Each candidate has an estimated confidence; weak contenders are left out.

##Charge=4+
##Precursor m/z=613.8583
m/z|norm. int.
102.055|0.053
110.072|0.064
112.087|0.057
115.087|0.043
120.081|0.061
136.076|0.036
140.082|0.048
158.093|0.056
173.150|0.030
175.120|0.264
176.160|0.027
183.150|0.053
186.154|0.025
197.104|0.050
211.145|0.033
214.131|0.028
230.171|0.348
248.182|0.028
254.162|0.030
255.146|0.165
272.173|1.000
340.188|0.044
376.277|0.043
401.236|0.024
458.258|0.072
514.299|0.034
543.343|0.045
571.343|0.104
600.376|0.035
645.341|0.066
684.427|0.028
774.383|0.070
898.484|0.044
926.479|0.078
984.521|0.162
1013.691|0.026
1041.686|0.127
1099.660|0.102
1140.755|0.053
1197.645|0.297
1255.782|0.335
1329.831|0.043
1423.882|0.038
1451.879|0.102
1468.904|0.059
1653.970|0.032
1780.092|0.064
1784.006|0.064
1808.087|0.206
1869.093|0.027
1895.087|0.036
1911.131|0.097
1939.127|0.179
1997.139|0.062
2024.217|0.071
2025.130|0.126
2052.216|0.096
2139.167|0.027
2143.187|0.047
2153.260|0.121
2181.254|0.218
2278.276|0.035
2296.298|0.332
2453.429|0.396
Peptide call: [TMT6plex]-GNGLIK[TMT6plex]VN[Deamidated]GRPLEMIEPR 99%
Explained intensity: 71%
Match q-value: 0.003
Taxon: Homo sapiens
Neutral mass: 2451.404 Da
Residues the ladder does not order: G1-N2, G9-R10, P11-L12
Peaks accounted for: 102.055 (immonium E), 112.087 (immonium R-NH3), 158.093 (y1-NH3), 175.120 (y1), 183.150 (internal PL-CO), 211.145 (internal PL), 214.131 (internal GR), 230.171 (intact tag), 254.162 (y2-H2O), 255.146 (y2-NH3), 272.173 (y2), 340.188 (internal PLE), 401.236 (b2), 458.258 (b3), 514.299 (y4), 543.343 (a4), 571.343 (b4), 645.341 (y5), 684.427 (b5), 774.383 (y6), 984.521 (y8), 1013.691 (a6), 1041.686 (b6), 1140.755 (b7), 1197.645 (y10), 1255.782 (b8), 1451.879 (b10-NH3), 1468.904 (b10), 1780.092 (a13), 1808.087 (b13), 1911.131 (a14), 1939.127 (b14), 2024.217 (a15), 2052.216 (b15), 2153.260 (a16), 2181.254 (b16)

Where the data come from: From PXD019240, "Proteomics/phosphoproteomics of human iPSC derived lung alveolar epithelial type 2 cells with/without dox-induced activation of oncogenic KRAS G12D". The sample comes from Homo sapiens. The sample: strain: iPSC line with NKX2-1 GFP and SFTPC tdTomato reporters; material: iPSC-derived alveolar epithelial type 2 cells; genotype: doxycycline-inducible KRAS G12D in AAVS1; extract: whole proteome; tmt mix: doxycycline vs vehicle. The peptides come from proteins digested with trypsin. Data acquired on Q Exactive HF-X. Fragment peaks have been charge-reduced to 1+ wherever their charge could be determined.